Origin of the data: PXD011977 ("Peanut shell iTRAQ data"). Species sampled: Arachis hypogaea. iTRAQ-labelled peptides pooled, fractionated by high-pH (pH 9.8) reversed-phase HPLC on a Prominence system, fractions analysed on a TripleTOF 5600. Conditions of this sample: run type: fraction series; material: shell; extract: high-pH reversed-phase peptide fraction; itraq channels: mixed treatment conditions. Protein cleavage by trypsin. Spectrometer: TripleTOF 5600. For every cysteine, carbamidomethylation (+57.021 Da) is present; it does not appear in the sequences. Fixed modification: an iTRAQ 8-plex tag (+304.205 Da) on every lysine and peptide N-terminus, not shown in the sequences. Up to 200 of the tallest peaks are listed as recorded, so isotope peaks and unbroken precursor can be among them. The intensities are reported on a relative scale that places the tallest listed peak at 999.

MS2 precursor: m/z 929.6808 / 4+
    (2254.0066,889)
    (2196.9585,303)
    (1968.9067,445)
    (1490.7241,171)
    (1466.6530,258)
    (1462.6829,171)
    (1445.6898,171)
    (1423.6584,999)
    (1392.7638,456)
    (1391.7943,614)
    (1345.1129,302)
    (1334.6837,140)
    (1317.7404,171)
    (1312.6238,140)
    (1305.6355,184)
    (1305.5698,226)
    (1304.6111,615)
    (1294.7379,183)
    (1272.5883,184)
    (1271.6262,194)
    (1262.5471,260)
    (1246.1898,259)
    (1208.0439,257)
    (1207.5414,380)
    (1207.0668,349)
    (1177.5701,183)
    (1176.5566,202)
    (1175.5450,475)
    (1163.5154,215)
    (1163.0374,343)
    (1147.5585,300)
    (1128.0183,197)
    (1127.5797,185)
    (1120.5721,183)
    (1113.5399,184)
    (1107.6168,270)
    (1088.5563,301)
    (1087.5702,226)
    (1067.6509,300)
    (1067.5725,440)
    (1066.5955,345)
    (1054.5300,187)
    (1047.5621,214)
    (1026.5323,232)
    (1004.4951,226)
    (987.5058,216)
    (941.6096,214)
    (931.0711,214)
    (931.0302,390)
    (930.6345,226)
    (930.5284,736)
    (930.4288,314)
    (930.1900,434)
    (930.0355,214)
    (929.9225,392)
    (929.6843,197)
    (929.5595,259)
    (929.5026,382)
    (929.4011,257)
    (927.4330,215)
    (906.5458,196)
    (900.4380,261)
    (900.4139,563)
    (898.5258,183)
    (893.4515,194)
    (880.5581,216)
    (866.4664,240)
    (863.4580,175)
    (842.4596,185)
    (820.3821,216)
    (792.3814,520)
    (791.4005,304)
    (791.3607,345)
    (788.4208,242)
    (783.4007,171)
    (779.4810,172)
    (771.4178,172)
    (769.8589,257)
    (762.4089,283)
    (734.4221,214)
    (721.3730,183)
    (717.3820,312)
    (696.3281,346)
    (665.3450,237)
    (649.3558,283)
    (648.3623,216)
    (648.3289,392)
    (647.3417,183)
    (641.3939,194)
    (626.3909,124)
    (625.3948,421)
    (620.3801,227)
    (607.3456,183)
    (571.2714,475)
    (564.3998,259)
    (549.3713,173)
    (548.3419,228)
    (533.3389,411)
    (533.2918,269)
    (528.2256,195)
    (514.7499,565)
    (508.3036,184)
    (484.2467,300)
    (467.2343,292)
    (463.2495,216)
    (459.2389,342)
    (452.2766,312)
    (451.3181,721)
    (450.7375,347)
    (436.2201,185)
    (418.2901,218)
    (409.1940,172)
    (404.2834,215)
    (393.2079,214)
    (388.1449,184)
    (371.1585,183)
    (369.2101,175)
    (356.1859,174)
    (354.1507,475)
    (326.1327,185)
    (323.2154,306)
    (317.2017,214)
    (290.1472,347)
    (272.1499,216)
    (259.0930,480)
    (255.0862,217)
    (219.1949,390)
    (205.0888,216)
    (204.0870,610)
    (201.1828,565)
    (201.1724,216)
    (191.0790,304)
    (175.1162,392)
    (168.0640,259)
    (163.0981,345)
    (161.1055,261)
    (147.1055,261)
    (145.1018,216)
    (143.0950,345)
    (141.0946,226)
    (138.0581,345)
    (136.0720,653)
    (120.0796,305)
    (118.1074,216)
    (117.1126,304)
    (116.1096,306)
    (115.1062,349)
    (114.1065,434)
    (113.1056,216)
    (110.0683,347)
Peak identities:
ion	m/z
y11	1423.6584
y19	2254.0066
b8	1304.6111
b6^2	514.7499
b7	1175.5450
reporter ion	114.1065
y1	175.1162
reporter ion	115.1062
y2	290.1472
b9^2	696.3281
y6	791.3607
y20^2	1163.0374
reporter ion	116.1096
reporter ion	117.1126
y18	2196.9585
b5	900.4380
y22-17^2	1262.5471
y12^2	769.8589
b1	418.2901
reporter ion	113.1056
reporter ion	118.1074
b3	648.3623
y15^2	927.4330
b4^2	393.2079
b7 13C	1176.5566
b7 13C2	1177.5701
b10	1462.6829
Proposed peptide: LDDHDQFESAGLDDSVEDVRDFDQIMEDR
Probability correct: 0.99
Precursor mass error: +10.9 ppm
Intensity explained: 22%
Cleavages seen: 16 of 28
Neutral mass: 3714.694 Da
Residues the ladder does not order: L12-D14, S15-E17, V19-D23, Q24-E27